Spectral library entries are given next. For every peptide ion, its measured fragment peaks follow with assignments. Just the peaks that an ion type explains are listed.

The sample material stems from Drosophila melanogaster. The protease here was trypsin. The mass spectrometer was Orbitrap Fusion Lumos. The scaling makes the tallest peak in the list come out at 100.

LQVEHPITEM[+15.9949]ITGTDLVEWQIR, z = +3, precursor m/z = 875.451
```text
m/z 175.12: 14 "y1+"
m/z 242.15: 11 "b2+"
m/z 597.79: 45 "b10++"
m/z 602.34: 42 "y4+"
m/z 607.31: 15 "b5+"
m/z 731.37: 100 "y5+"
m/z 830.45: 64 "y6+"
m/z 841.40: 19 "b15++"
m/z 1058.57: 55 "y8+"
m/z 1194.58: 48 "b10+"
m/z 1216.63: 88 "y10+"
m/z 1317.69: 47 "y11+"
m/z 1408.74: 51 "b12+"
```
Est. probability: 0.99

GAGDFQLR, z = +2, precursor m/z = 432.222
```text
m/z 101.07: 16 "a2+"
m/z 120.08: 5 "imm(F)"
m/z 129.06: 13 "b2+"
m/z 158.09: 1 "a3+"
m/z 173.05: 2 "int. GD"
m/z 175.12: 8 "y1+"
m/z 186.09: 4 "b3+"
m/z 244.09: 2 "int. AGD"
m/z 271.17: 2 "y2-NH3+"
m/z 273.65: 2 "y4-NH3++"
m/z 276.13: 3 "int. FQ"
m/z 288.20: 9 "y2+"
m/z 301.11: 2 "b4+"
m/z 399.23: 2 "y3-NH3+"
m/z 416.26: 14 "y3+"
m/z 423.21: 4 "prec-H2O++"
m/z 430.17: 2 "b5-H2O+"
m/z 563.33: 49 "y4+"
m/z 678.35: 21 "y5+"
m/z 717.36: 3 "y6-H2O+"
m/z 735.38: 100 "y6+"
```
Est. probability: 0.99

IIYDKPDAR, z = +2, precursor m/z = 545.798
```text
m/z 136.08: 4 "imm(Y)"
m/z 199.18: 24 "a2+"
m/z 227.17: 10 "b2+"
m/z 246.16: 28 "y2+"
m/z 458.23: 14 "y4+"
m/z 489.25: 17 "y8++"
m/z 701.36: 19 "y6+"
m/z 864.42: 100 "y7+"
```
Est. probability: 0.99

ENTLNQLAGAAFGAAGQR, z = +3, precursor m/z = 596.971
```text
m/z 175.12: 5 "y1+"
m/z 200.10: 6 "int. AGA"
m/z 360.21: 15 "y3+"
m/z 431.24: 24 "y4+"
m/z 502.28: 16 "y5+"
m/z 542.27: 6 "y6-NH3+"
m/z 559.30: 100 "y6+"
m/z 683.32: 10 "b6-NH3+"
m/z 700.33: 19 "b6+"
m/z 706.37: 98 "y7+"
m/z 777.40: 51 "y8+"
m/z 795.42: 15 "b7-H2O+"
m/z 905.47: 46 "y10+"
m/z 941.46: 13 "b9+"
m/z 976.49: 20 "y11+"
```
Est. probability: 0.99